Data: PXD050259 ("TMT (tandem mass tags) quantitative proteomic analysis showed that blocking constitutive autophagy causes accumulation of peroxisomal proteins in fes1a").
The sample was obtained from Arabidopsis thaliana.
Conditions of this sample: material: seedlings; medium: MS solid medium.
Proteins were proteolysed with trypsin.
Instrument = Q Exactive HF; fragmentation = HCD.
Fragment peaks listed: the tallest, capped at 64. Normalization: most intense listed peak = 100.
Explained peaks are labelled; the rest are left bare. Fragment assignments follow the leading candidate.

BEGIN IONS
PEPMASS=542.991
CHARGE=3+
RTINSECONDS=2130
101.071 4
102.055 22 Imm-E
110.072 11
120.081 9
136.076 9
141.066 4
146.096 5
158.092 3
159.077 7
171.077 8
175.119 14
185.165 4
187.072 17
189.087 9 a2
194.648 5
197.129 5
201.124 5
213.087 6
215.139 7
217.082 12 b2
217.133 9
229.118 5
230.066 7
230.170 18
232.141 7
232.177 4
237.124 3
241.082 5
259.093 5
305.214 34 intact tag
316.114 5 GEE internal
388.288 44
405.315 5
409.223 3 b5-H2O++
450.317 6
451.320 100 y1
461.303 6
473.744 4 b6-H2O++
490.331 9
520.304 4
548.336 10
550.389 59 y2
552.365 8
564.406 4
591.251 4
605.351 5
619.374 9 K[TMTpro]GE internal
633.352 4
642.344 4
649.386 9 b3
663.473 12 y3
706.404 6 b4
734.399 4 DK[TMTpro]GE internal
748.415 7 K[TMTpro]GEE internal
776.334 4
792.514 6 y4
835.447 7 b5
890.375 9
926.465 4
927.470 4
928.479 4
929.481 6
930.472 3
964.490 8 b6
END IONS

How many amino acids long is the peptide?
Peptide length = 9 residues.

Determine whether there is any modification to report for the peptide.
Yes, namely a TMTpro tag on K3 and a TMTpro tag on K9.

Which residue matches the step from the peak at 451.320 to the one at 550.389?
gap=99.069; residue=valine (V); residue mass=99.068

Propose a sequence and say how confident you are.
1. TDK[TMTpro]GEEIVK[TMTpro] | 99%

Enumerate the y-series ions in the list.
y1, y2, y3 and y4.

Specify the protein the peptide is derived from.
Dolichyl-diphosphooligosaccharide--protein glycosyltransferase subunit STT3A (STT3A, Q93ZY3), residues 474 to 482 (other genes whose proteins hold it: 1).

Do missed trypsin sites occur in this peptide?
1, C-terminal to K3.

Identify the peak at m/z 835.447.
At m/z 835.447: b5, corresponding to the first 5 residues (TDKGE), charge 1+.